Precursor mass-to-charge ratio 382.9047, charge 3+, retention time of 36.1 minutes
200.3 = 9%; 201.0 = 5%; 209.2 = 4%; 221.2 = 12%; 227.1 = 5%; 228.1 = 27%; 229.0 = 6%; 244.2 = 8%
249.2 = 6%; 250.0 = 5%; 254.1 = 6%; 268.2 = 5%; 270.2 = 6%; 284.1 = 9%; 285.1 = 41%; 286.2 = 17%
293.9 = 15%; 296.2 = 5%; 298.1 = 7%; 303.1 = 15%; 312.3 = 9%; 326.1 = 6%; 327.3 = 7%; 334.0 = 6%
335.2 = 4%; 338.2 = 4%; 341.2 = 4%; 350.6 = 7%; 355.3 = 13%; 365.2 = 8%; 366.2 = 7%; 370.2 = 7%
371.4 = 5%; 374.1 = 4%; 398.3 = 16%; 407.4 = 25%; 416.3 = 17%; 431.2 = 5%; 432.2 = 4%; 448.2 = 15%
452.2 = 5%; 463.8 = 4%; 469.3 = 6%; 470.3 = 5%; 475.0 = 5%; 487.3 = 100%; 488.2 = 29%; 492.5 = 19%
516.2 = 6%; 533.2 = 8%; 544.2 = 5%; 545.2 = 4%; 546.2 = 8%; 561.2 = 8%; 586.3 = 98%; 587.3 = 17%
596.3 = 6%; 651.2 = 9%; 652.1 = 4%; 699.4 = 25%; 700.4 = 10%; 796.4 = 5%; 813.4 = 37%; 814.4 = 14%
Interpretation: YGINIVAIKR (0.99)
Modified residues: none
Matched intensity: 64%
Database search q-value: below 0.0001
Taxon: Bacillus subtilis
Neutral mass: 1145.692 Da
Order not shown by the fragments: K9-R10
Fragment ions: 303.1 -> y2, 416.3 -> y3, 487.3 -> y4, 586.3 -> y5, 293.9 -> y5 2+, 699.4 -> y6, 813.4 -> y7, 407.4 -> y7 2+, 463.8 -> y8 2+, 492.5 -> y9 2+, 221.2 -> b2, 334.0 -> b3, 448.2 -> b4, 561.2 -> b5, 285.1 -> y2-H2O, 398.3 -> y3-H2O, 488.2 -> y4 M+1, 587.3 -> y5 M+1, 700.4 -> y6 M+1, 814.4 -> y7 M+1

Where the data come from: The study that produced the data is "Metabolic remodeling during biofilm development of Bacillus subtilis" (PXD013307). Material from Bacillus subtilis subsp. subtilis NCIB 3610 = ATCC 6051 = DSM 10 was analysed. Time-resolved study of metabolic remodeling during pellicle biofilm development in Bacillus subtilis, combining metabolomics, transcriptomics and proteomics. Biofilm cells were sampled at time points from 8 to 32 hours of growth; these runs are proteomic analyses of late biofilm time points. Sample details: strain: NCIB 3610; material: pellicle biofilm cells; time: 28 h. Proteolytic enzyme: trypsin. The experiment used HCD for fragmentation. Fragments were measured at unit resolution, so match them within 0.5 m/z.